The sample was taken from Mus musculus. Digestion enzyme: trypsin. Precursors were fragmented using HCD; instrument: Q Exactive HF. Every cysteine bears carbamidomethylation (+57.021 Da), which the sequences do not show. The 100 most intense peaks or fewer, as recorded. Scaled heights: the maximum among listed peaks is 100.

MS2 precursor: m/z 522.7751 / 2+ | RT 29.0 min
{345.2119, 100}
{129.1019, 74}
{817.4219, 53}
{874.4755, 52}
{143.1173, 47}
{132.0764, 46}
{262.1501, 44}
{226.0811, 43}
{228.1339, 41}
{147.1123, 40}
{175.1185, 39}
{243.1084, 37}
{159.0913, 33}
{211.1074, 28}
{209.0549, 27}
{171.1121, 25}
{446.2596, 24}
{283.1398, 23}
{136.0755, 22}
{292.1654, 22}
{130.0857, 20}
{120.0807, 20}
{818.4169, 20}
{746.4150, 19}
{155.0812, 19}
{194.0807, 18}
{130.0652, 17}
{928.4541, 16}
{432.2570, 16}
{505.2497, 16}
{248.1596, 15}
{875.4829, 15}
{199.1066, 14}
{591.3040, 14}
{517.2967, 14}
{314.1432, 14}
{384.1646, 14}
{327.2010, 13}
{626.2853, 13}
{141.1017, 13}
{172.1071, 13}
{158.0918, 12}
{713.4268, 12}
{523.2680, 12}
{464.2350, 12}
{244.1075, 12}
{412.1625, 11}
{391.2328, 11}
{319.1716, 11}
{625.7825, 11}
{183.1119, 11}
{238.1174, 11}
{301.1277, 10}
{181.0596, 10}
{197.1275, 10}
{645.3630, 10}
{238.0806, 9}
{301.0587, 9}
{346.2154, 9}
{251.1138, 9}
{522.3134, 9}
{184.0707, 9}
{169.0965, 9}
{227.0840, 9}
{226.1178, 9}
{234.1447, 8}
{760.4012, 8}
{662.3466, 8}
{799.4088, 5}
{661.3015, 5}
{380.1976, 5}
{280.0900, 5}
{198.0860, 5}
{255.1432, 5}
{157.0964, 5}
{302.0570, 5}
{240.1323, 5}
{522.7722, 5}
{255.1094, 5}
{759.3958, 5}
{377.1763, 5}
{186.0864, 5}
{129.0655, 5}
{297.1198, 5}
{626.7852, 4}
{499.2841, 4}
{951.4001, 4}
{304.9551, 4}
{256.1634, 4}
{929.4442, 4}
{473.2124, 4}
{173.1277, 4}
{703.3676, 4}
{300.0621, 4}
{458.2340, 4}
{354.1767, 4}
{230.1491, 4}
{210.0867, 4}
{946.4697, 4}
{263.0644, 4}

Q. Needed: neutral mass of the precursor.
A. 1043.536 Da, which is the difference m/z − 1.00728 multiplied by 2.

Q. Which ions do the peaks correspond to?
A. y1 = 147.1123; y2 = 248.1596; y3 = 345.2119; y4 = 446.2596; y5 = 517.2967; y7 = 760.4012; y8 = 817.4219; b2 = 228.1339; y1-H2O = 129.1019; y1-NH3 = 130.0857; y2-H2O = 230.1491; y3-H2O = 327.2010; y5-H2O = 499.2841; y8-H2O = 799.4088; y9-NH3 = 928.4541; y9-H2O^2 = 464.2350; b2-NH3 = 211.1074; precursor^2 = 522.7722; int. QGG = 243.1084; int. GGW = 301.1277; imm W = 159.0913; y3 M+1 = 346.2154

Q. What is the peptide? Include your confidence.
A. VQGGWATPTK
Estimated confidence: 99%

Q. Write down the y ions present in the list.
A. y1, y2, y3, y4, y5, y7 and y8.

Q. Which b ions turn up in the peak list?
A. b2.